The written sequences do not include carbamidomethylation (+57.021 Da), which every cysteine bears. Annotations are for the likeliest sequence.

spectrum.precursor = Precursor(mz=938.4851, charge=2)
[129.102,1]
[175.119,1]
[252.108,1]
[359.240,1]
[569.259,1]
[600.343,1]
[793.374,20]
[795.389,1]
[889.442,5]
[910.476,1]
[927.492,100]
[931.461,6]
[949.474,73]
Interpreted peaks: none
Matches: unknown
Observed mass: 1874.956 Da

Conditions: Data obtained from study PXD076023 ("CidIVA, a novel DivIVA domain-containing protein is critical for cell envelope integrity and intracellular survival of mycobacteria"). Digestion: trypsin. MS instrument: orbitrap | fragmentation: HCD.